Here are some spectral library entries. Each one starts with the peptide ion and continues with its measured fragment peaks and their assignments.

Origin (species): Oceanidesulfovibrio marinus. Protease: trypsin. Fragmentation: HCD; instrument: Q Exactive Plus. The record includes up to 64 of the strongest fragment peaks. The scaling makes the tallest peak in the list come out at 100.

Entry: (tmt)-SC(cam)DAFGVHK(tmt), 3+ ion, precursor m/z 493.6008
1) 110.071[22] [H immonium]
2) 112.087[4]
3) 116.071[3]
4) 120.081[13] [F immonium]
5) 123.234[3]
6) 158.092[4]
7) 175.110[4]
8) 175.119[100]
9) 175.128[3]
10) 176.159[3]
11) 200.140[4]
12) 213.086[3]
13) 220.851[16]
14) 221.548[3]
15) 228.135[4]
16) 230.170[37] [intact tag]
17) 248.165[3]
18) 257.170[25] [y2^2+]
19) 324.205[81]
20) 333.214[5]
21) 335.214[4] [y4^2+]
22) 342.222[5]
23) 361.211[8]
24) 373.204[4]
25) 376.276[18] [y1]
26) 400.228[5]
27) 421.732[7]
28) 430.244[8]
29) 448.243[5]
30) 473.291[9]
31) 483.274[3]
32) 486.945[3]
33) 487.276[5]
34) 491.277[3]
35) 505.263[33]
36) 513.333[18] [y2]
37) 546.380[6]
38) 558.814[12]
39) 587.367[3]
40) 590.354[10]
41) 592.258[11] [b3]
42) 594.845[4]
43) 616.375[3]
44) 618.347[27]
45) 624.335[7]
46) 624.834[8]
47) 651.339[4]
48) 651.859[44]
49) 653.349[4]
50) 659.852[24]
51) 660.354[50]
52) 663.292[10] [b4]
53) 669.422[6] [y4]
54) 685.373[4]
55) 702.393[4]
56) 766.430[3]
57) 799.451[3]
58) 830.427[23]
59) 842.457[5]
60) 859.482[5]
61) 867.386[11] [b6]
62) 966.452[3] [b7]
63) 1148.584[3]
64) 1164.566[3]
P(correct): 99%

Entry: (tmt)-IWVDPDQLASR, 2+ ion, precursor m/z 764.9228
1) 102.055[6]
2) 110.072[13]
3) 120.081[37]
4) 133.043[19]
5) 133.061[6]
6) 136.076[12]
7) 155.081[40]
8) 175.119[13] [y1]
9) 203.102[7]
10) 227.066[5]
11) 230.170[63] [intact tag]
12) 231.097[15]
13) 233.165[6]
14) 248.180[11]
15) 274.154[23]
16) 302.149[26]
17) 315.112[6]
18) 315.259[20] [a1]
19) 343.254[37] [b1]
20) 346.124[21]
21) 361.210[5]
22) 376.275[54]
23) 387.239[7]
24) 446.734[7]
25) 455.739[9]
26) 475.253[5]
27) 488.294[13]
28) 488.796[20]
29) 504.333[18]
30) 511.288[6]
31) 529.334[12] [b2]
32) 530.349[12]
33) 531.829[8]
34) 561.355[100]
35) 574.330[31] [y5]
36) 581.364[6]
37) 628.401[8] [b3]
38) 638.316[8]
39) 674.439[38]
40) 695.338[21]
41) 743.428[58] [b4]
42) 780.426[6]
43) 781.430[7]
44) 786.409[72] [y7]
45) 808.422[22]
46) 809.424[29]
47) 822.512[6]
48) 878.529[6]
49) 879.533[7]
50) 909.470[6]
51) 910.470[8]
52) 955.508[10] [b6]
53) 975.586[14]
54) 976.585[19]
55) 1039.515[5]
56) 1040.514[5]
57) 1153.540[8]
58) 1154.542[14]
59) 1155.542[17]
60) 1186.583[15] [y10]
61) 1287.577[6]
62) 1314.571[7]
63) 1315.573[13]
64) 1371.705[6]
P(correct): 99%

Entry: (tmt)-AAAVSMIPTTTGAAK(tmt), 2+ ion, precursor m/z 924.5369
1) 102.662[4]
2) 102.667[3]
3) 102.723[9]
4) 102.728[5]
5) 102.779[7]
6) 102.784[4]
7) 108.393[3]
8) 175.119[14]
9) 175.156[3]
10) 230.170[38] [intact tag]
11) 231.126[3]
12) 248.180[3]
13) 273.212[8] [a1]
14) 274.187[30]
15) 301.207[22] [b1]
16) 344.249[4] [a2]
17) 361.209[3]
18) 372.243[25] [b2]
19) 376.275[27] [y1]
20) 443.281[32] [b3]
21) 447.312[18] [y2]
22) 485.328[10]
23) 514.353[4] [a4]
24) 518.348[5] [y3]
25) 542.349[40] [b4]
26) 575.371[9] [y4]
27) 598.411[6]
28) 602.370[2]
29) 611.370[3] [b5-H2O]
30) 629.381[24] [b5]
31) 676.352[3]
32) 676.418[9] [y5]
33) 686.396[4]
34) 731.464[4]
35) 742.411[13] [b6-H2O]
36) 744.350[6]
37) 759.423[3]
38) 760.422[41] [b6]
39) 777.464[6] [y6]
40) 845.515[5] [a7]
41) 846.490[3]
42) 872.504[4]
43) 873.506[68] [b7]
44) 878.510[3] [y7]
45) 892.503[13]
46) 902.523[4]
47) 915.536[11] [p-H2O^2+]
48) 957.552[3] [y8-H2O]
49) 974.564[4]
50) 975.566[100] [y8]
51) 1088.651[14] [y9]
52) 1103.609[5]
53) 1219.691[7] [y10]
54) 1249.549[3]
55) 1306.724[18] [y11]
56) 1362.630[3]
57) 1405.792[7] [y12]
58) 1476.836[4] [y13]
59) 1547.888[3]
60) 1573.781[4]
61) 1689.920[4]
62) 1690.928[6]
63) 1691.963[5]
64) 1692.929[3]
P(correct): 99%

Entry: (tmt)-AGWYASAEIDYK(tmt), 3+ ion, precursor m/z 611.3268
1) 110.071[24]
2) 136.076[8] [Y immonium]
3) 159.076[9]
4) 159.091[72] [W immonium]
5) 187.086[6]
6) 201.087[9]
7) 212.103[4]
8) 215.138[5]
9) 216.113[4]
10) 220.220[6]
11) 221.084[5]
12) 230.170[18] [intact tag]
13) 239.095[6]
14) 244.107[7]
15) 267.108[8]
16) 285.009[4]
17) 288.119[5] [SAE internal]
18) 295.103[75]
19) 299.061[6]
20) 315.145[4]
21) 344.182[8]
22) 354.189[7]
23) 355.069[30]
24) 356.070[32]
25) 357.067[13]
26) 365.238[31]
27) 367.196[7]
28) 376.275[43] [y1]
29) 380.191[7]
30) 389.707[4]
31) 408.187[25]
32) 424.219[4]
33) 433.224[4]
34) 459.737[4]
35) 464.270[9]
36) 473.328[100]
37) 533.255[4]
38) 537.229[32]
39) 539.338[54] [y2]
40) 572.396[22]
41) 578.315[4]
42) 579.312[4]
43) 629.417[5]
44) 636.333[7]
45) 650.312[25]
46) 654.365[56] [y3]
47) 661.336[6]
48) 679.361[6]
49) 685.481[12]
50) 707.371[13] [b4]
51) 749.377[8]
52) 750.396[8]
53) 751.382[5]
54) 759.426[4]
55) 759.916[4]
56) 767.450[23] [y4]
57) 778.407[8] [b5]
58) 796.511[4]
59) 814.523[19]
60) 865.442[4] [b6]
61) 896.491[16] [y5]
62) 927.609[7]
63) 967.529[11] [y6]
64) 1054.560[7] [y7]
P(correct): 99%